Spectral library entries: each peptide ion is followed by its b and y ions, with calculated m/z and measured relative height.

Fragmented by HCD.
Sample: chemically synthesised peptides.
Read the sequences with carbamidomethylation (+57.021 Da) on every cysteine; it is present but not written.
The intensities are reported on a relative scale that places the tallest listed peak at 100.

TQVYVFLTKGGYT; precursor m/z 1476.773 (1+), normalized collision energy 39
MZ 230.114 INT 100 = b2
MZ 329.182 INT 70 = b3
MZ 492.245 INT 14 = b4
MZ 525.267 INT 10 = y5
MZ 591.314 INT 4 = b5
MZ 626.314 INT 2 = y6

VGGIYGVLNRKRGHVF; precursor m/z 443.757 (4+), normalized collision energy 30
MZ 157.097 INT 5 = b2
MZ 166.086 INT 13 = y1
MZ 214.119 INT 2 = b3
MZ 265.155 INT 2 = y2
MZ 402.214 INT 1 = y3
MZ 428.255 INT 1 = y11^3
MZ 459.235 INT 1 = y4
MZ 482.609 INT 11 = y12^3
MZ 490.266 INT 1 = b5
MZ 503.292 INT 2 = b14^3
MZ 507.291 INT 2 = y8^2
MZ 520.304 INT 4 = y13^3
MZ 539.311 INT 2 = y14^3
MZ 558.318 INT 10 = y15^3
MZ 563.833 INT 6 = y9^2
MZ 613.367 INT 6 = y10^2
MZ 615.336 INT 1 = y5
MZ 641.878 INT 63 = y11^2
MZ 723.410 INT 100 = y12^2
MZ 743.431 INT 1 = y6
MZ 754.434 INT 3 = b14^2
MZ 779.952 INT 3 = y13^2

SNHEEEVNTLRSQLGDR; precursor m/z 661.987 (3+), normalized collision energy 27
MZ 175.119 INT 21 = y1
MZ 202.082 INT 5 = b2
MZ 339.141 INT 13 = b3
MZ 468.184 INT 13 = b4
MZ 580.313 INT 8 = y10^2
MZ 597.226 INT 3 = b5
MZ 629.847 INT 15 = y11^2
MZ 675.342 INT 3 = y6
MZ 694.368 INT 17 = y12^2
MZ 758.889 INT 68 = y13^2
MZ 823.411 INT 100 = y14^2
MZ 847.908 INT 3 = b15^2
MZ 891.940 INT 33 = y15^2
MZ 905.422 INT 17 = b16^2

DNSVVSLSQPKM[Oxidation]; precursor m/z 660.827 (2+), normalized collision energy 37
MZ 166.053 INT 17 = y1
MZ 230.077 INT 45 = b2
MZ 294.148 INT 13 = y2
MZ 317.109 INT 31 = b3
MZ 391.201 INT 100 = y3
MZ 416.178 INT 8 = b4
MZ 606.292 INT 13 = y5
MZ 719.376 INT 6 = y6
MZ 806.408 INT 23 = y7
MZ 905.476 INT 17 = y8
MZ 1004.544 INT 2 = y9
MZ 1091.577 INT 2 = y10

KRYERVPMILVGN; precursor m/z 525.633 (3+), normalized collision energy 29
MZ 133.061 INT 55 = y1
MZ 190.082 INT 30 = y2
MZ 289.151 INT 6 = y3
MZ 530.790 INT 8 = b8^2
MZ 587.332 INT 34 = b9^2
MZ 643.874 INT 100 = b10^2
MZ 646.359 INT 1 = y6
MZ 693.408 INT 100 = b11^2
MZ 721.919 INT 77 = b12^2
MZ 832.479 INT 1 = b6

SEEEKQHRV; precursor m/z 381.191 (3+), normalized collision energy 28
MZ 217.082 INT 63 = b2
MZ 274.187 INT 18 = y2
MZ 334.204 INT 42 = y5^2
MZ 398.725 INT 48 = y6^2
MZ 411.246 INT 93 = y3
MZ 463.246 INT 100 = y7^2
MZ 527.767 INT 58 = y8^2
MZ 539.305 INT 80 = y4
MZ 667.400 INT 28 = y5

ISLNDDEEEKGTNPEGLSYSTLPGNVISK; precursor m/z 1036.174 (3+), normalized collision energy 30
MZ 147.113 INT 3 = y1
MZ 201.123 INT 10 = b2
MZ 234.145 INT 11 = y2
MZ 314.207 INT 1 = b3
MZ 347.229 INT 9 = y3
MZ 357.711 INT 2 = y7^2
MZ 428.250 INT 3 = b4
MZ 446.297 INT 3 = y4
MZ 543.277 INT 4 = b5
MZ 560.340 INT 1 = y5
MZ 617.362 INT 4 = y6
MZ 658.304 INT 3 = b6
MZ 714.414 INT 100 = y7
MZ 723.323 INT 1 = b13^2
MZ 787.347 INT 2 = b7
MZ 827.499 INT 15 = y8
MZ 831.441 INT 13 = y16^2
MZ 836.371 INT 4 = b15^2
MZ 864.882 INT 8 = b16^2
MZ 916.389 INT 2 = b8
MZ 921.424 INT 6 = b17^2
MZ 928.546 INT 17 = y9
MZ 964.940 INT 3 = b18^2
MZ 1015.578 INT 33 = y10
MZ 1031.544 INT 3 = y20^2
MZ 1045.432 INT 3 = b9
MZ 1046.471 INT 2 = b19^2
MZ 1096.066 INT 3 = y21^2
MZ 1160.587 INT 3 = y22^2
MZ 1173.527 INT 1 = b10
MZ 1178.642 INT 17 = y11
MZ 1225.108 INT 1 = y23^2
MZ 1265.674 INT 25 = y12
MZ 1282.622 INT 3 = y24^2
MZ 1331.596 INT 4 = b12
MZ 1340.135 INT 2 = y25^2
MZ 1378.758 INT 2 = y13
MZ 1397.157 INT 4 = y26^2
MZ 1435.779 INT 8 = y14
MZ 1445.639 INT 10 = b13
MZ 1661.875 INT 1 = y16

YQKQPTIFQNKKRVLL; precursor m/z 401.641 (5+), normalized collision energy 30
MZ 132.102 INT 21 = y1
MZ 210.616 INT 6 = b3^2
MZ 245.186 INT 5 = y2
MZ 274.645 INT 6 = b4^2
MZ 292.129 INT 22 = b2
MZ 323.171 INT 4 = b5^2
MZ 373.695 INT 2 = b6^2
MZ 378.776 INT 2 = y6^2
MZ 382.577 INT 6 = y9^3
MZ 420.224 INT 7 = b3
MZ 420.271 INT 3 = y10^3
MZ 435.798 INT 13 = y7^2
MZ 486.305 INT 12 = y12^3
MZ 499.827 INT 14 = y8^2
MZ 500.355 INT 11 = y4
MZ 548.283 INT 14 = b4
MZ 573.361 INT 100 = y9^2
MZ 628.450 INT 18 = y5
MZ 629.903 INT 30 = y10^2
MZ 680.427 INT 21 = y11^2
MZ 728.954 INT 6 = y12^2
MZ 756.545 INT 7 = y6
MZ 870.588 INT 13 = y7
MZ 998.647 INT 6 = y8
MZ 1145.715 INT 2 = y9

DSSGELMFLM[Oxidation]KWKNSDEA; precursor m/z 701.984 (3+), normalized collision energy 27
MZ 203.066 INT 64 = b2
MZ 347.120 INT 7 = b4
MZ 476.162 INT 13 = b5
MZ 489.238 INT 13 = y8^2
MZ 535.199 INT 10 = y5
MZ 619.298 INT 10 = y10^2
MZ 692.832 INT 62 = y11^2
MZ 758.352 INT 55 = y12^2
MZ 814.894 INT 72 = y13^2
MZ 842.397 INT 13 = b14^2
MZ 879.415 INT 31 = y14^2
MZ 907.926 INT 88 = y15^2
MZ 951.442 INT 100 = y16^2
MZ 977.469 INT 15 = y8

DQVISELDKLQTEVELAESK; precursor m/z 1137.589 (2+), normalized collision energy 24
MZ 147.113 INT 15 = y1
MZ 234.145 INT 86 = y2
MZ 244.093 INT 63 = b2
MZ 343.161 INT 100 = b3
MZ 363.187 INT 57 = y3
MZ 434.225 INT 70 = y4
MZ 456.245 INT 39 = b4
MZ 543.277 INT 30 = b5
MZ 547.309 INT 52 = y5
MZ 672.320 INT 33 = b6
MZ 676.351 INT 62 = y6
MZ 750.383 INT 13 = b13^2
MZ 775.420 INT 27 = y7
MZ 785.404 INT 34 = b7
MZ 799.917 INT 12 = b14^2
MZ 864.439 INT 36 = b15^2
MZ 900.431 INT 38 = b8
MZ 904.462 INT 21 = y8
MZ 909.970 INT 52 = y16^2
MZ 920.981 INT 25 = b16^2
MZ 956.499 INT 13 = b17^2
MZ 966.512 INT 47 = y17^2
MZ 1005.510 INT 50 = y9
MZ 1016.046 INT 31 = y18^2
MZ 1021.020 INT 14 = b18^2
MZ 1028.526 INT 18 = b9
MZ 1080.076 INT 83 = y19^2
MZ 1133.568 INT 61 = y10
MZ 1141.610 INT 68 = b10
MZ 1246.652 INT 55 = y11
MZ 1269.668 INT 28 = b11
MZ 1370.716 INT 12 = b12
MZ 1374.747 INT 51 = y12
MZ 1489.774 INT 52 = y13
MZ 1499.759 INT 16 = b13
MZ 1602.859 INT 42 = y14
MZ 1727.870 INT 18 = b15
MZ 1818.933 INT 27 = y16
MZ 1840.954 INT 18 = b16
MZ 1911.991 INT 16 = b17

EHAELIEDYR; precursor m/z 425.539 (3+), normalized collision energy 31
MZ 175.119 INT 28 = y1
MZ 267.109 INT 24 = b2
MZ 338.146 INT 11 = b3
MZ 338.182 INT 100 = y2
MZ 453.209 INT 18 = y3
MZ 467.188 INT 35 = b4
MZ 580.273 INT 42 = b5
MZ 582.252 INT 49 = y4
MZ 693.357 INT 4 = b6
MZ 695.336 INT 3 = y5

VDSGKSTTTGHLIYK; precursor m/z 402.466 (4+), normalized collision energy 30
MZ 147.113 INT 100 = y1
MZ 215.103 INT 25 = b2
MZ 244.129 INT 4 = b5^2
MZ 310.176 INT 60 = y2
MZ 337.205 INT 28 = y5^2
MZ 365.716 INT 20 = y6^2
MZ 416.240 INT 15 = y7^2
MZ 416.903 INT 7 = y11^3
MZ 423.260 INT 24 = y3
MZ 433.230 INT 6 = b13^3
MZ 435.910 INT 16 = y12^3
MZ 464.921 INT 49 = y13^3
MZ 466.764 INT 10 = y8^2
MZ 503.263 INT 46 = y14^3
MZ 517.287 INT 13 = y9^2
MZ 536.257 INT 6 = b11^2
MZ 536.344 INT 30 = y4
MZ 560.803 INT 17 = y10^2
MZ 653.362 INT 12 = y12^2
MZ 673.403 INT 13 = y5
MZ 730.425 INT 37 = y6
MZ 831.472 INT 20 = y7
MZ 932.520 INT 7 = y8
MZ 1120.600 INT 5 = y10